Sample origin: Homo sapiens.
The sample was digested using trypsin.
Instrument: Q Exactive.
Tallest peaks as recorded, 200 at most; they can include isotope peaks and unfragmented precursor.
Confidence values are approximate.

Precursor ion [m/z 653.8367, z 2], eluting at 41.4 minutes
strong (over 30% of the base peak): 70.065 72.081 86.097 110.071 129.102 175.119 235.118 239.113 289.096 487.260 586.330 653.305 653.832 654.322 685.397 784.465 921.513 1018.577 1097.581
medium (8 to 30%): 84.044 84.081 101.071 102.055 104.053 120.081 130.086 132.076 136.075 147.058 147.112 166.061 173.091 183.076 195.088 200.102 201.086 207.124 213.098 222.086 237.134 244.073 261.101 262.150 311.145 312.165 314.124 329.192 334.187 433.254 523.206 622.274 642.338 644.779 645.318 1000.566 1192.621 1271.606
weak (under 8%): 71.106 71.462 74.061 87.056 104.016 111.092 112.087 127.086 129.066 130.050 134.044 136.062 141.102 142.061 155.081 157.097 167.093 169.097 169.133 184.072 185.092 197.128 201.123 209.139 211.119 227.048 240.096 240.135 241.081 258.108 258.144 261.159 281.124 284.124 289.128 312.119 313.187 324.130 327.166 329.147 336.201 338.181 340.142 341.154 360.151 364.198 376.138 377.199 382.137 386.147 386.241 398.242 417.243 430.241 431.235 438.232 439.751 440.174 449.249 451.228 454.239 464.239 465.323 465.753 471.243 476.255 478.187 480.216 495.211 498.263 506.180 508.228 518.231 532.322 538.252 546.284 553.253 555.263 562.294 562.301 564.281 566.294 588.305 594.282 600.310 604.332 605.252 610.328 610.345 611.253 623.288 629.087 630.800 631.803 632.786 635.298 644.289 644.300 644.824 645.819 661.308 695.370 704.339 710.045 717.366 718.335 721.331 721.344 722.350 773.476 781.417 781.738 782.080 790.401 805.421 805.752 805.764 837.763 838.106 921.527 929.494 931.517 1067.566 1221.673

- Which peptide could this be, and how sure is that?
    NC[+71.0371]PHVVVGTPGR: firm, 99%

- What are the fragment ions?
  y1 at 175.119 | y3 at 329.192 | y4 at 430.241 | y5 at 487.260 | y6 at 586.330 | y7 at 685.397 | y8 at 784.465 | y9 at 921.527 | y10 at 1018.577 | y11 at 1192.621 | b2 at 289.096 | b3 at 386.147 | b4 at 523.206 | b5 at 622.274 | b6 at 721.344 | y3-17 at 312.165 | y10-18 at 1000.566 | y11-17(2+) at 588.305 | b4-17 at 506.180 | b5-17 at 605.252 | a1 at 87.056 | a2 at 261.101 | a4 at 495.211 | a5 at 594.282 | parent-18(2+) at 644.824 | parent-17(2+) at 645.318 | parent(2+) at 653.832 | int PG-28 at 127.086 | int VG-28 at 129.102 | int PG at 155.081 | int VG at 157.097 | int PH-28 at 207.124 | int HV-28 at 209.139 | int PH at 235.118 | int HV at 237.134 | int VGT-18 at 240.135 | int VGT at 258.144 | int PHV at 334.187 | int HVV at 336.201 | int PHVV at 433.254 | int PHVVV at 532.322 | imm(P) at 70.065 | imm(V) at 72.081 | imm(T) at 74.061 | imm(H) at 110.071 | imm(R-17) at 112.087 | parent-17(2+) M+1 at 645.819 | b6 M+1 at 722.350

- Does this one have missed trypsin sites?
  No.

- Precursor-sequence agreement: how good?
  The m/z calculates to 653.8379, so the error is -1.8 ppm.

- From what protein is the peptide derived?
  ATP-dependent RNA helicase DDX39A (DDX39A, O00148), residues 163 to 174.

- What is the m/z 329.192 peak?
  That's y3 at m/z 329.192, in other words the last 3 residues (PGR), charge 1+.